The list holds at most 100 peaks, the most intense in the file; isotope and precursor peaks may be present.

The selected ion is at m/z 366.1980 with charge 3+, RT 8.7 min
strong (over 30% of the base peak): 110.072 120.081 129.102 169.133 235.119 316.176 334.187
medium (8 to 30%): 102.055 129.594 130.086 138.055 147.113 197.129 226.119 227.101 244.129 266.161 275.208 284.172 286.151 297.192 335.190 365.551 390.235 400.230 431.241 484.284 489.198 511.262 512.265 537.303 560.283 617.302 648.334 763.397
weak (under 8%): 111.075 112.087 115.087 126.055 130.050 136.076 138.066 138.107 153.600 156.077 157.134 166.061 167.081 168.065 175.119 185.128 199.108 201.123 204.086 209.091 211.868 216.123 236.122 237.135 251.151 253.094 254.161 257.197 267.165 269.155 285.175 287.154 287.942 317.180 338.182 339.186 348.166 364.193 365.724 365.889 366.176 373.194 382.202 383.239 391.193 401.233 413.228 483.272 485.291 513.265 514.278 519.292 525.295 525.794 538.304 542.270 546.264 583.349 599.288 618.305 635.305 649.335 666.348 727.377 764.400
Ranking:
#1 HPVPEFDKK: 99%
Modifications: none
Elemental formula: C51H77N13O14
Calculated monoisotopic mass: 1095.5713 Da
Precursor error: +0.8 ppm
Cleavages seen: 7 of 8
Protein: tRNA(Thr) (cytosine(32)-N(3))-methyltransferase (ABP140, Q08641)
Position in protein: 381-389
Precursor neutral mass: 1095.572 Da
Residues whose order the peaks leave open: H1-P2
Assigned peaks: 102.055 [imm(E)]; 110.072 [imm(H)]; 111.075 [imm(H) M+1]; 120.081 [imm(F)]; 129.102 [y1-18]; 129.594 [y2-17(2+)]; 130.086 [y1-17]; 138.107 [y2(2+)]; 147.113 [y1]; 169.133 [internal PV-28]; 197.129 [internal PV]; 199.108 [internal PE-28]; 209.091 [internal PE-18]; 216.123 [b4(2+)]; 227.101 [internal PE]; 235.119 [b2]; 236.122 [b2 M+1]; 244.129 [internal DK]; 257.197 [y2-18]; 269.155 [y4(2+)]; 275.208 [y2]; 316.176 [b3-18]; 317.180 [b3-18 M+1]; 334.187 [b3]; 335.190 [b3 M+1]; 373.194 [y6-18(2+)]; 382.202 [y6(2+)]; 390.235 [y3]; 413.228 [b4-18]; 431.241 [b4]; 489.198 [internal PEFD]; 519.292 [y4-18]; 537.303 [y4]; 538.304 [y4 M+1]; 542.270 [b5-18]; 560.283 [b5]; 648.334 [y5-18]; 649.335 [y5-18 M+1]; 666.348 [y5]; 763.397 [y6]; 764.400 [y6 M+1]

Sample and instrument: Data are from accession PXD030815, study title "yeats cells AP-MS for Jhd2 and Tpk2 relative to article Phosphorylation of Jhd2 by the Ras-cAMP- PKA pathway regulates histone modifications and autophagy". Sample species: Saccharomyces cerevisiae. The sample: material: affinity-purified protein complexes from cell lysate; medium: YPD rich medium; time: grown to OD600 1.0; extract: anti-FLAG or IgG bead affinity purification, on-bead trypsin digest. For digestion, trypsin was used. Instrument used: Q Exactive HF. Fragmentation used: HCD.